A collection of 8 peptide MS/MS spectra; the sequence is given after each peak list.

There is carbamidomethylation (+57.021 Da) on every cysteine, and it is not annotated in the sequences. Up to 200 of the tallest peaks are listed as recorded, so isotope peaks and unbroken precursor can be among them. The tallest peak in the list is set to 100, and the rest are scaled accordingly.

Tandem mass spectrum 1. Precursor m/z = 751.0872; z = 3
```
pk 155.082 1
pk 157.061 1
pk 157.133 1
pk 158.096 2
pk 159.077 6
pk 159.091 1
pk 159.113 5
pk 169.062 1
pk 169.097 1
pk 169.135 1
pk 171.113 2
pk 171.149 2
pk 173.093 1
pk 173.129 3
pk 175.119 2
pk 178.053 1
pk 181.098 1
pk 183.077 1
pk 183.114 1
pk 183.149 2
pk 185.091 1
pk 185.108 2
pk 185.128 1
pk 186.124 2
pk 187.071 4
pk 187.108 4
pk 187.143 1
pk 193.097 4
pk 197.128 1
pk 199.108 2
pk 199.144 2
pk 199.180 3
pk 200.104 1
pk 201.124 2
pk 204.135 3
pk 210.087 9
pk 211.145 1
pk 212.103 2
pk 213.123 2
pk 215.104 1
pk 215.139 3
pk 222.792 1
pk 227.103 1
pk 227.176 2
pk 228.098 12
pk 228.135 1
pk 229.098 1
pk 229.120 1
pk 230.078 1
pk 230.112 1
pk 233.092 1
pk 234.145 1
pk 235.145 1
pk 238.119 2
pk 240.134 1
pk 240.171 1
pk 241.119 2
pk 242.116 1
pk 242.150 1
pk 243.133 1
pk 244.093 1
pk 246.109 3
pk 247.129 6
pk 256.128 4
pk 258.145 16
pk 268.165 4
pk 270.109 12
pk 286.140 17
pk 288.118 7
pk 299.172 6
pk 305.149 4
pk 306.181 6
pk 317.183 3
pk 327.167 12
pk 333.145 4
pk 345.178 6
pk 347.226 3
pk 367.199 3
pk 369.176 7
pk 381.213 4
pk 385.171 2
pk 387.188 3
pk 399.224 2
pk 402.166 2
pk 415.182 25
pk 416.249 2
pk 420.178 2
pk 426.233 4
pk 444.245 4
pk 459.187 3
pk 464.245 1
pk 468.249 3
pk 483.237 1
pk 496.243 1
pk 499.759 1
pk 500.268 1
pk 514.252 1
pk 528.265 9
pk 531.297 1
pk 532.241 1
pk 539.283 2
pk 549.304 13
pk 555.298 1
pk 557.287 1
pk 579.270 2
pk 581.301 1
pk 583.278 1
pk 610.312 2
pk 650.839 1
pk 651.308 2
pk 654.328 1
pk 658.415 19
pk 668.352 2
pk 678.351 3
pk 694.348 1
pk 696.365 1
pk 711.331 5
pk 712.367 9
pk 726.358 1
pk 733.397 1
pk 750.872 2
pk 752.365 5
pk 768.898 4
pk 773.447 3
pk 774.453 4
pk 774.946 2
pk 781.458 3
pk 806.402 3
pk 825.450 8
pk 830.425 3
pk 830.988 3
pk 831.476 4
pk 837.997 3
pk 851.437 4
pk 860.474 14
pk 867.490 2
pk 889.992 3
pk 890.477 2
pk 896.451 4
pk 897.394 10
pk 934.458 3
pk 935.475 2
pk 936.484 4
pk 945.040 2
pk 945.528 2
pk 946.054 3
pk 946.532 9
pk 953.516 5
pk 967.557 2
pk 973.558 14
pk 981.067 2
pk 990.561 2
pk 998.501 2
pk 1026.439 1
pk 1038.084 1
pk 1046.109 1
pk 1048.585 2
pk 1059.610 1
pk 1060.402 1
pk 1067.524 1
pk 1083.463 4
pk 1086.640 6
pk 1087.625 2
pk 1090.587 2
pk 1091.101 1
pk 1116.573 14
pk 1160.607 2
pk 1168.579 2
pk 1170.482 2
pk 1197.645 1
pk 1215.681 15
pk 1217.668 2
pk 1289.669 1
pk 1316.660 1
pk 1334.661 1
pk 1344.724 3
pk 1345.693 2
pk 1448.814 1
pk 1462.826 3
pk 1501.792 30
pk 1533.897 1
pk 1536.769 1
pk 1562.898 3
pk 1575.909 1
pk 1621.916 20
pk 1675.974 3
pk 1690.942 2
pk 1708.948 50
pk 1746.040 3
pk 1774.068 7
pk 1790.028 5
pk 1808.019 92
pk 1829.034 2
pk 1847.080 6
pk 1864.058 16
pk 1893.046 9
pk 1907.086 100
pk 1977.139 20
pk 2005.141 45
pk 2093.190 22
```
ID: ASSVVVSGTPIRRPWGQILLD
Est. probability: 99%
Runners-up: -
Peak assignments: 159.077 b2, 159.091 W immonium, 159.113 int(SV-CO), 169.097 int(SV-H2O), 171.113 int(TP-CO), 171.149 int(VV-CO), 181.098 int(TP-H2O), 183.149 int(PI-CO), 187.108 int(SV), 199.108 int(TP), 199.144 int(VV), 199.180 int(IL-CO), 211.145 int(PI), 227.176 int(IL), 228.098 b3-H2O, 229.120 y2-H2O, 238.119 int(GTP-H2O), 242.150 int(QI), 246.109 b3, 247.129 y2, 256.128 int(GTP), 299.172 int(GQI), 317.183 a4, 327.167 b4-H2O, 345.178 b4, 416.249 a5, 426.233 b5-H2O, 444.245 b5, 549.304 y9++, 889.992 b17++, 945.040 y17-H2O++, 945.528 y17-NH3++, 946.532 b18++, 1038.084 y19-H2O++, 1059.610 b20++, 1621.916 y14, 1690.942 y15-H2O, 1708.948 y15, 1790.028 y16-H2O, 1808.019 y16, 1907.086 y17, 1977.139 a19, 2005.141 b19, 2093.190 y19

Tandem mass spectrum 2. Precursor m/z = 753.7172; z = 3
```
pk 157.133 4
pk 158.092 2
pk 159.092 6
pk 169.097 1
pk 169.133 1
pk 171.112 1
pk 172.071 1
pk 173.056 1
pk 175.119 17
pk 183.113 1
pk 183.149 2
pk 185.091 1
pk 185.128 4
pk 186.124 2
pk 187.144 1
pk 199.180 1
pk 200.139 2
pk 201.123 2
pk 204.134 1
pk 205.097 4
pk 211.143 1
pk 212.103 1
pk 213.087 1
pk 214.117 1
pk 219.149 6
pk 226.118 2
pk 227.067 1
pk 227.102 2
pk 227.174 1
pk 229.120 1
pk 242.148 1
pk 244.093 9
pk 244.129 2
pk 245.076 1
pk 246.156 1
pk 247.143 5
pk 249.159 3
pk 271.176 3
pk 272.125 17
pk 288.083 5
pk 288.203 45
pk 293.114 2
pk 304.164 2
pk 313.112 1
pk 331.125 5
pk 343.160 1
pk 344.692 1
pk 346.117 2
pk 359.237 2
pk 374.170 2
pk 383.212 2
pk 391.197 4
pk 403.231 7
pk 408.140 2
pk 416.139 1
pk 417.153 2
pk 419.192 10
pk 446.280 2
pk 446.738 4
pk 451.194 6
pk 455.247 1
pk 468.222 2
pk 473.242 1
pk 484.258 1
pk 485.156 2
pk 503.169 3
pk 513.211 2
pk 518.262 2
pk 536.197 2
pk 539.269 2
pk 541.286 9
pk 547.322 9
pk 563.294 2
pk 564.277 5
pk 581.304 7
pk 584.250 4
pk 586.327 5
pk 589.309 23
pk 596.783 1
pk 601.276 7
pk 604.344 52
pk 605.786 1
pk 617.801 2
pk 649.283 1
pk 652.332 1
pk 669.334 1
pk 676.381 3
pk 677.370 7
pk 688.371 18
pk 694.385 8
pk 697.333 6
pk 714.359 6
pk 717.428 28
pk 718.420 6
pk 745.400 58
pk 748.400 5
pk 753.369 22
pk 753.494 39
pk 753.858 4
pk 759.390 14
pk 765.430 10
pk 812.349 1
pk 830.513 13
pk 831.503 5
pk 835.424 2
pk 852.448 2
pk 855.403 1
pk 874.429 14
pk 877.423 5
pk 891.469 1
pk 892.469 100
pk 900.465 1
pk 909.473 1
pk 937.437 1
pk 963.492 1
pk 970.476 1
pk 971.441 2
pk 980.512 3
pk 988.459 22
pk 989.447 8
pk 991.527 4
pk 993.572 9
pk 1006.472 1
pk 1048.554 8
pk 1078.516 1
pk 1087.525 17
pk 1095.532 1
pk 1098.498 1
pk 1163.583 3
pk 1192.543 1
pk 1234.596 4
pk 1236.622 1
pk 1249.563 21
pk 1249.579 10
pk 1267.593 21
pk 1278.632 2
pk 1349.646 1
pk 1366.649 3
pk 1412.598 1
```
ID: QTTHLLASGADDGVFGVWDLR picked at isotope +1
Est. probability: 90%
Runners-up: -
Peak assignments: 157.133 int(LA-CO), 158.092 y1-NH3, 159.092 W immonium, 173.056 int(DG), 175.119 y1, 185.128 int(LA), 199.180 int(LL-CO), 201.123 int(DL-CO), 205.097 int(FG), 212.103 b2-H2O, 213.087 b2-NH3, 219.149 int(VF-CO), 227.174 int(LL), 229.120 int(DL), 244.093 int(GAD), 247.143 int(VF), 271.176 y2-NH3, 272.125 int(DGV), 288.083 int(DDG), 288.203 y2, 304.164 int(GVF), 331.125 int(SGAD), 344.692 y5++, 383.212 b7++, 403.231 y3, 419.192 int(DGVF), 446.738 y7++, 451.194 b4-NH3, 455.247 b9++, 468.222 b4, 539.269 b11-H2O++, 563.294 b5-H2O, 564.277 b5-NH3, 581.304 b5, 589.309 y4, 596.783 b12-H2O++, 605.786 b12++, 676.381 b6-H2O, 677.370 b6-NH3, 688.371 y5, 694.385 b6, 745.400 y6, 748.400 b7-NH3, 765.430 b7, 835.424 b17++, 852.448 b8, 891.469 b9-H2O, 892.469 y7, 909.473 b9, 963.492 b10-NH3, 980.512 b10, 991.527 y8, 1048.554 y9, 1078.516 b11-NH3, 1095.532 b11, 1163.583 y10, 1192.543 b12-H2O, 1249.579 b13-H2O, 1267.593 b13, 1278.632 y11, 1349.646 y12, 1366.649 b14

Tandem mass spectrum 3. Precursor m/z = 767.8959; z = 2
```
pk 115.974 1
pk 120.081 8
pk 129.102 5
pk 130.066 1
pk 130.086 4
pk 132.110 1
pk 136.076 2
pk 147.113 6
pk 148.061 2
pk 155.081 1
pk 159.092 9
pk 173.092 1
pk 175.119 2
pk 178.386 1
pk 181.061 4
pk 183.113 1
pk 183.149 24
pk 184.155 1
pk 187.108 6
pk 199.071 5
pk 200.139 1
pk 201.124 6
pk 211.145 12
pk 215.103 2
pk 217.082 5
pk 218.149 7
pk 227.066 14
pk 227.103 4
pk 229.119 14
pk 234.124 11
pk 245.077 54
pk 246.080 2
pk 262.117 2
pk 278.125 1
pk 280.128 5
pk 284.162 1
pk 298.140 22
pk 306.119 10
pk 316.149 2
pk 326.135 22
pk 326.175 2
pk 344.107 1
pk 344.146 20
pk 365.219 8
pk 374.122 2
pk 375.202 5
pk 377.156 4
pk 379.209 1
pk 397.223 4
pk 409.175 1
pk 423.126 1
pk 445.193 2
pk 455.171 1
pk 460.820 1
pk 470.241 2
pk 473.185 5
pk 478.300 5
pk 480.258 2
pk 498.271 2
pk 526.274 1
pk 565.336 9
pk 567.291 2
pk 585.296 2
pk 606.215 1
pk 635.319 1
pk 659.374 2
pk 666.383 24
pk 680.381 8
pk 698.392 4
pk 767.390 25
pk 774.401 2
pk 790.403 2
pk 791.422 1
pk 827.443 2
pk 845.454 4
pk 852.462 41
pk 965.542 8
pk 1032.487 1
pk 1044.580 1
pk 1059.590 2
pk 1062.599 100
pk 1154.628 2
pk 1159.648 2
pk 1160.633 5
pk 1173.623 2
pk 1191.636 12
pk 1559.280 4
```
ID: EDVEPIWTSLFAK
Est. probability: 99%
Runners-up: -
Peak assignments: 120.081 F immonium, 129.102 y1-H2O, 130.086 y1-NH3, 147.113 y1, 159.092 W immonium, 183.149 int(PI-CO), 184.155 int(PI-CO) iso1, 187.108 int(DV-CO), 200.139 y2-H2O, 201.124 y2-NH3, 211.145 int(PI), 215.103 int(DV), 217.082 a2, 218.149 y2, 227.066 b2-H2O, 227.103 int(EP), 229.119 int(VE), 245.077 b2, 246.080 b2 iso1, 316.149 a3, 326.135 b3-H2O, 344.146 b3, 365.219 y3, 397.223 int(PIW), 445.193 a4, 455.171 b4-H2O, 473.185 b4, 478.300 y4, 498.271 int(PIWT), 565.336 y5, 666.383 y6, 698.392 int(PIWTSL), 852.462 y7, 965.542 y8, 1044.580 y9-H2O, 1062.599 y9, 1173.623 y10-H2O, 1191.636 y10

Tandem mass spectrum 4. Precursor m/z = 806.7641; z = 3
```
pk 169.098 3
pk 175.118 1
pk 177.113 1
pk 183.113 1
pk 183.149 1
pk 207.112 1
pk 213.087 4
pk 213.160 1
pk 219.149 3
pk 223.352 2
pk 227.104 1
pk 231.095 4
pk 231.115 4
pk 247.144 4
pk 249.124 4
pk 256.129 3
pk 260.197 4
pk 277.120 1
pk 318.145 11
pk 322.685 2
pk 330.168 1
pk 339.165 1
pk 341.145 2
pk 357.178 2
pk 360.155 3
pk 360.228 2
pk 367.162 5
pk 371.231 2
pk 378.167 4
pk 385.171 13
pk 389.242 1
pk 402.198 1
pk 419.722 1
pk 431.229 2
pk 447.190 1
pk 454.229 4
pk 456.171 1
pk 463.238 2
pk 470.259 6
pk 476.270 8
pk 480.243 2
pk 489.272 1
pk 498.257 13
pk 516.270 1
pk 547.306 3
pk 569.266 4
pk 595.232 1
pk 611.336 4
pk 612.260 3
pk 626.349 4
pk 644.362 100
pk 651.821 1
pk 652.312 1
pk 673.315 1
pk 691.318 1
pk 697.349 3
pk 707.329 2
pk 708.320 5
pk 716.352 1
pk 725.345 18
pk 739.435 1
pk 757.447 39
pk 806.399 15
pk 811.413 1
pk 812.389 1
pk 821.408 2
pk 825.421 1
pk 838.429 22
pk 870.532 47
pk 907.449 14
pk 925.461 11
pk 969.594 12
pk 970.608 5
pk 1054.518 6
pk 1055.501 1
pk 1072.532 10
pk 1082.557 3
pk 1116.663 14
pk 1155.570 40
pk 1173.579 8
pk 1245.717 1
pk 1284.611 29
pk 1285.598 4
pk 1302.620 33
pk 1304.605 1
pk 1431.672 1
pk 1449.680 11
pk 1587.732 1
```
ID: IPENN(+0.98)GVLSFTEFVLLPASELK
Est. probability: 95%
Runners-up: -
Peak assignments: 169.098 int(PA), 183.149 a2, 213.087 int(TE-H2O), 213.160 int(VL), 219.149 int(FV-CO), 227.104 int(PE), 231.095 int(TE), 247.144 int(FV), 249.124 int(FT), 256.129 int(PAS), 260.197 y2, 277.120 int(EF), 322.685 y6++, 330.168 int(SEL), 341.145 int(PEN), 360.155 int(FTE-H2O), 360.228 int(FVL), 371.231 y3-H2O, 378.167 int(FTE), 385.171 int(PASE), 389.242 y3, 454.229 b4, 456.171 int(PENN(+0.98)), 476.270 y4, 489.272 int(EFVL), 498.257 int(PASEL), 547.306 y5, 612.260 int(PENN(+0.98)GV), 626.349 y6-H2O, 644.362 y6, 697.349 a7, 707.329 b7-H2O, 708.320 b7-NH3, 725.345 b7, 739.435 y7-H2O, 757.447 y7, 821.408 b8-NH3, 838.429 b8, 870.532 y8, 907.449 b9-H2O, 925.461 b9, 969.594 y9, 1054.518 b10-H2O, 1055.501 b10-NH3, 1072.532 b10, 1116.663 y10, 1155.570 b11-H2O, 1173.579 b11, 1245.717 y11, 1284.611 b12-H2O, 1285.598 b12-NH3, 1302.620 b12, 1431.672 b13-H2O, 1449.680 b13

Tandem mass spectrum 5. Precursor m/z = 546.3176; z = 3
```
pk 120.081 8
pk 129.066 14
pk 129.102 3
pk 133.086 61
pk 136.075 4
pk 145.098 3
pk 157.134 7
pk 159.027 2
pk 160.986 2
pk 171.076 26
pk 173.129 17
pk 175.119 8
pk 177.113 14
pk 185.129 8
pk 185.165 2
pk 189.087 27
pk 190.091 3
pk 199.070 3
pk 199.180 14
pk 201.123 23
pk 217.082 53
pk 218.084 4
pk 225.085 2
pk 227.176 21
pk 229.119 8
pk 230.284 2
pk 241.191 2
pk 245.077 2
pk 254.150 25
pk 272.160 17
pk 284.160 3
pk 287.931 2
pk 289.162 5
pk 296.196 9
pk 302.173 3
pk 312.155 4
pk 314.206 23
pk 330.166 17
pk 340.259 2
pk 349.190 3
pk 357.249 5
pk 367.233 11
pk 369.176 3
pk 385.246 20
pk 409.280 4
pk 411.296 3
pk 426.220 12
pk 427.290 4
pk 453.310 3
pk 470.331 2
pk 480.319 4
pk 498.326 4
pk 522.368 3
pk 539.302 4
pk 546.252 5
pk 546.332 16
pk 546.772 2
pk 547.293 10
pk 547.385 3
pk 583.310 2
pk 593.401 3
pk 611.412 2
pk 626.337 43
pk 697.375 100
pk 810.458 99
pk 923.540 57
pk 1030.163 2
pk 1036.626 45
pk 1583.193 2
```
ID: TDLASILLLASLHNR
Est. probability: 99%
Runners-up: -
Peak assignments: 157.134 int(LA-CO), 173.129 int(SI-CO), 175.119 y1, 185.129 int(LA), 189.087 a2, 190.091 a2 iso1, 199.070 b2-H2O, 199.180 int(IL-CO), 201.123 int(SI), 217.082 b2, 218.084 b2 iso1, 227.176 int(IL), 229.119 int(DL), 254.150 int(LAS-H2O), 272.160 int(LAS), 289.162 y2, 296.196 int(SIL-H2O), 302.173 a3, 312.155 b3-H2O, 314.206 int(SIL), 330.166 b3, 340.259 int(ILL), 349.190 y6++, 385.246 int(LASI), 411.296 int(LLLA), 426.220 y3, 427.290 int(SILL), 539.302 y4, 583.310 b6-H2O, 626.337 y5, 697.375 y6, 810.458 y7, 923.540 y8, 1036.626 y9

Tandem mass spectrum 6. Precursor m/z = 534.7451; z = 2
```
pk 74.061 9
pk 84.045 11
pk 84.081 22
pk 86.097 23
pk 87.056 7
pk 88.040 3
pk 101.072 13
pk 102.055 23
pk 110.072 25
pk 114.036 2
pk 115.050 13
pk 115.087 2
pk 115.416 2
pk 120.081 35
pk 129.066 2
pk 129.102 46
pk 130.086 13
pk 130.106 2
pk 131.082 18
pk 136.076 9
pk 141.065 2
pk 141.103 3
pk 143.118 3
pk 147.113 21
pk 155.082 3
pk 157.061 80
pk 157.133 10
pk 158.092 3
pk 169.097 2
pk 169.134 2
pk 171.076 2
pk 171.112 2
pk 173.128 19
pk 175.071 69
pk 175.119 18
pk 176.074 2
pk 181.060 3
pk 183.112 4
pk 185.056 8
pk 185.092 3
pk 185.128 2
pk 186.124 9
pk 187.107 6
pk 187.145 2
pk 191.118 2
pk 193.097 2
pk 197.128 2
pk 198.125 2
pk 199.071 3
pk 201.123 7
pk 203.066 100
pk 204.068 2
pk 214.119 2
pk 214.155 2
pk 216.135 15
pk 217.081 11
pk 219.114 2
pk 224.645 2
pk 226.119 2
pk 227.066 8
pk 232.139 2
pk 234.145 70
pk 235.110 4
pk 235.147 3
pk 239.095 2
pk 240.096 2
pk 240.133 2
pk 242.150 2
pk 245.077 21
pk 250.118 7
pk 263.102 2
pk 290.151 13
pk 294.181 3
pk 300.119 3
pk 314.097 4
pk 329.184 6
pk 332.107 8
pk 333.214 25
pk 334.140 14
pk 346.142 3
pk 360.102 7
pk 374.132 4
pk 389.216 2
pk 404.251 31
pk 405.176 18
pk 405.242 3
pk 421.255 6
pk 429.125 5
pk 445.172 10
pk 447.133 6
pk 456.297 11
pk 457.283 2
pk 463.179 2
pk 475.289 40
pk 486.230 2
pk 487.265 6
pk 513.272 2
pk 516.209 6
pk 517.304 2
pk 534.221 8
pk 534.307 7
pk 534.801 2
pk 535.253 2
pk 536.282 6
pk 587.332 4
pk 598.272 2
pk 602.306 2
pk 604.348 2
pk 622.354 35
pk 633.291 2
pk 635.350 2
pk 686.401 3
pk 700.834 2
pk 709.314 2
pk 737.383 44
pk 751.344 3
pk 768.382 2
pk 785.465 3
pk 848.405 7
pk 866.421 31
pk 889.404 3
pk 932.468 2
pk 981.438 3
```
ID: SDEDFAAVSK
Est. probability: 99%
Runners-up: -
Peak assignments: 84.045 E-H2O immonium, 84.081 K-NH3 immonium, 88.040 D immonium, 102.055 E immonium, 120.081 F immonium, 129.102 y1-H2O, 130.086 y1-NH3, 130.106 y1-H2O iso1, 143.118 int(AV-CO), 147.113 y1, 169.097 int(VS-H2O), 171.112 int(AV), 175.071 a2, 176.074 a2 iso1, 185.056 b2-H2O, 187.107 int(VS), 191.118 int(FA-CO), 203.066 b2, 204.068 b2 iso1, 216.135 y2-H2O, 217.081 int(DE-CO), 219.114 int(FA), 227.066 int(DE-H2O), 234.145 y2, 235.147 y2 iso1, 242.150 int(AAV), 245.077 int(DE), 263.102 int(DF), 290.151 int(FAA), 314.097 b3-H2O, 329.184 int(AAVS), 332.107 b3, 333.214 y3, 334.140 int(DFA), 360.102 int(DED), 389.216 int(FAAV), 404.251 y4, 405.176 int(DFAA), 429.125 b4-H2O, 447.133 b4, 457.283 y5-H2O, 463.179 int(EDFA), 475.289 y5, 604.348 y6-H2O, 622.354 y6, 737.383 y7, 848.405 y8-H2O, 866.421 y8, 981.438 y9

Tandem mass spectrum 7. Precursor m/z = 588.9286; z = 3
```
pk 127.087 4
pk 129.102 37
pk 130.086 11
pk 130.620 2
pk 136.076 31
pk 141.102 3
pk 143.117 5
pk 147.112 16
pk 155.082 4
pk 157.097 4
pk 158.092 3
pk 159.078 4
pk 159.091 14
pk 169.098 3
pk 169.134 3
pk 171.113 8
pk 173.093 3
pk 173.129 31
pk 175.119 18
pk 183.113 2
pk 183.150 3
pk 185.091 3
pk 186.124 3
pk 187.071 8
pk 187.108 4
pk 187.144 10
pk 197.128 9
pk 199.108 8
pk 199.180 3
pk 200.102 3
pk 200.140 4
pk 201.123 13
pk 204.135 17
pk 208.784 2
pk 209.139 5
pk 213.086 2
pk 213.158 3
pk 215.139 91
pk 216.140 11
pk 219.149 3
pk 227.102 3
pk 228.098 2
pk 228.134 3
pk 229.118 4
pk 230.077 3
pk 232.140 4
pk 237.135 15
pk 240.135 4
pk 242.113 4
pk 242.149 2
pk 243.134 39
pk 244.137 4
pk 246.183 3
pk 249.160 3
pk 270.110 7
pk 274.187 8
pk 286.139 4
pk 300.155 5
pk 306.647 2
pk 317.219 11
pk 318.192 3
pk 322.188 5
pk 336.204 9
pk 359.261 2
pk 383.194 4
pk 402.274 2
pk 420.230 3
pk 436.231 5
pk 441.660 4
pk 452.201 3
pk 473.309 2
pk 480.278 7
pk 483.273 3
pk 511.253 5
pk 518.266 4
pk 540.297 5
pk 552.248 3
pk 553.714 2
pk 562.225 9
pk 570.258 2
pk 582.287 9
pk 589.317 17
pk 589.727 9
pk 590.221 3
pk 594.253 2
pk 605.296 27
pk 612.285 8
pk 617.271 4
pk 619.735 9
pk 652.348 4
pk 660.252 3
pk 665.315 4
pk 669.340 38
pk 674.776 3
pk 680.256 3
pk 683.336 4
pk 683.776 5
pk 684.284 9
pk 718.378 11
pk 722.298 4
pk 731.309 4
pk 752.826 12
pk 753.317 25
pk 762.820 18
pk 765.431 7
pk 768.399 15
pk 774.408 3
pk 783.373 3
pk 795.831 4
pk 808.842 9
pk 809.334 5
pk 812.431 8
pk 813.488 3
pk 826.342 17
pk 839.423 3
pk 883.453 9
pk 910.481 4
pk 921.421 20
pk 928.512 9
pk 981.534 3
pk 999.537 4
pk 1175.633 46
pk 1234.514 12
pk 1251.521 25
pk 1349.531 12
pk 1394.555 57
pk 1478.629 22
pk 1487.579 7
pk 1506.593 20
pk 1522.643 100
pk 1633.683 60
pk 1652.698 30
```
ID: IEGVDNTDAANFYLGK plus a calcium ion in place of two protons (+37.947 Da), site not determined
Est. probability: 90%
Runners-up: -
Peak assignments: 129.102 y1-H2O, 130.086 y1-NH3, 136.076 Y immonium, 143.117 int(LG-CO), 147.112 y1, 157.097 int(GV), 159.078 int(EG-CO), 171.113 int(LG), 186.124 y2-H2O, 187.071 int(EG), 187.108 y2-NH3, 204.135 y2, 215.139 a2, 216.140 a2 iso1, 230.077 int(DN), 243.134 b2, 244.137 b2 iso1, 286.139 int(EGV), 300.155 b3, 317.219 y3, 480.278 y4, 617.271 y11-H2O++, 674.776 y12-H2O++, 683.776 y12++, 752.826 y14-H2O++, 753.317 y14-NH3++, 812.431 y7, 826.342 y15++, 883.453 y8, 1234.514 y11-NH3, 1251.521 y11, 1349.531 y12-NH3, 1522.643 y14, 1633.683 y15-H2O

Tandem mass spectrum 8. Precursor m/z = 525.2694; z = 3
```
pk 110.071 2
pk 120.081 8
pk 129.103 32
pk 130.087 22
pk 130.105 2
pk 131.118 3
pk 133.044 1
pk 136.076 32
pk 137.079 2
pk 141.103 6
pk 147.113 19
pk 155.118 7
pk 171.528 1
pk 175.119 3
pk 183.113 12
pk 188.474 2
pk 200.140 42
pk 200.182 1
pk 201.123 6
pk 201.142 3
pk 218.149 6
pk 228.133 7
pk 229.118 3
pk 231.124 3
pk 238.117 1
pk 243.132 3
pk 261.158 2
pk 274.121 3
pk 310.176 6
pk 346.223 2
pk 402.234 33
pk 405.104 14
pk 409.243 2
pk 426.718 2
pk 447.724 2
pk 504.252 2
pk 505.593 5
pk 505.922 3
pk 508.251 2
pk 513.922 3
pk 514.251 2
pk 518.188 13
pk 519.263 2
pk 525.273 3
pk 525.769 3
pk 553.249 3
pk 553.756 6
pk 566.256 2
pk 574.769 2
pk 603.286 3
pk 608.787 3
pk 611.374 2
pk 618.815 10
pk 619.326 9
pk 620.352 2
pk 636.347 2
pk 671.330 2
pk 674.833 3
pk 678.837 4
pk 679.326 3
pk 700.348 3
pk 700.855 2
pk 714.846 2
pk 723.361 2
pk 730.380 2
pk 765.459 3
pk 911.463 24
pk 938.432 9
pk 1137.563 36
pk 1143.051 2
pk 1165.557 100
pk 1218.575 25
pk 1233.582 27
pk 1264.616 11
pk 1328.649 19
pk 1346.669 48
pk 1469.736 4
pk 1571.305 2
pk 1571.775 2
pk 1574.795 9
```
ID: NILFVINSPEVYK, carrying a calcium ion in place of two protons (+37.947 Da) at an undetermined site
Est. probability: 85%
Runners-up: -
Peak assignments: 120.081 F immonium, 129.103 y1-H2O, 130.087 y1-NH3, 130.105 y1-H2O iso1, 136.076 Y immonium, 137.079 Y immonium iso1, 147.113 y1, 200.140 a2, 201.142 a2 iso1, 228.133 b2, 261.158 int(LF), 310.176 y2, 409.243 y3, 519.263 parent-H2O+++, 608.787 y10-NH3++, 730.380 y12++, 1137.563 a10, 1165.557 b10, 1233.582 y10, 1264.616 b11, 1328.649 y11-H2O, 1346.669 y11

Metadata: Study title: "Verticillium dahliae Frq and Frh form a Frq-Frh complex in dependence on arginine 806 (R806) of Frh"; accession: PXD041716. Biological source: Verticillium dahliae JR2. Digestion enzyme: trypsin. MS used: Q Exactive HF. Fragment m/z values are singly charged equivalents where a charge could be assigned, and as recorded otherwise.